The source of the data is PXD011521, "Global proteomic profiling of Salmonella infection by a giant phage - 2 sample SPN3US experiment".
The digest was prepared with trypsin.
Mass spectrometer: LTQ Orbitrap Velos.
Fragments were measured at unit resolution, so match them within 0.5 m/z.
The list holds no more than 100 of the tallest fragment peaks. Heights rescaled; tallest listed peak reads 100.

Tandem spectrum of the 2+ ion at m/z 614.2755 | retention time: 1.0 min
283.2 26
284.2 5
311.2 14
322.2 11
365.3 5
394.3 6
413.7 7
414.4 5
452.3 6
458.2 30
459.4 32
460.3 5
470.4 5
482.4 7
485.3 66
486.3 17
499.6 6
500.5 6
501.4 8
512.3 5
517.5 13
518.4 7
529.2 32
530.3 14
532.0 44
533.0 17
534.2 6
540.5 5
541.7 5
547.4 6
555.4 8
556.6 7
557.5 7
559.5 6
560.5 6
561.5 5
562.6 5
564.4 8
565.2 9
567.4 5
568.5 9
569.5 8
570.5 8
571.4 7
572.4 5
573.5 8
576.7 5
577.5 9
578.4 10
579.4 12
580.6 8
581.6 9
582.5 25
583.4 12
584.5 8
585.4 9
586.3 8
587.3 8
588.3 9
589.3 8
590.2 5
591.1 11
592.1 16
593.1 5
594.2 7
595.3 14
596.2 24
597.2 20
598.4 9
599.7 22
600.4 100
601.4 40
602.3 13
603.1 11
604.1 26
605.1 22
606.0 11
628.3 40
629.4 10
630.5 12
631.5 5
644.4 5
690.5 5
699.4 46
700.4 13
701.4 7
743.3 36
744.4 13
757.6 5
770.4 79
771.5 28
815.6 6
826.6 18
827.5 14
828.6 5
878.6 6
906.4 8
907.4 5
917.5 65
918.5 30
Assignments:
m/z 283.2: a2
m/z 311.2: b2
m/z 322.2: y2
m/z 458.2: b3
m/z 459.4: y7++
m/z 485.3: y3
m/z 486.3: y3 isotope
m/z 529.2: b4
m/z 530.3: b4 isotope
m/z 532.0: b8++
m/z 600.4: y4
m/z 601.4: y4 isotope
m/z 628.3: b5
m/z 629.4: b5 isotope
m/z 699.4: y5
m/z 700.4: y5 isotope
m/z 743.3: b6
m/z 744.4: b6 isotope
m/z 770.4: y6
m/z 771.5: y6 isotope
m/z 906.4: b7
m/z 907.4: b7 isotope
m/z 917.5: y7
m/z 918.5: y7 isotope
Peptide: YFM(ox)AVDYRF
Conf.: 99%
Calculated monoisotopic mass: 1226.5430 Da
Precursor mass error: -5.4 ppm
Share of listed intensity explained: 53%
Bond coverage: 7 of 8
Neutral mass: 1226.536 Da
Residues whose order the peaks leave open: Y1-F2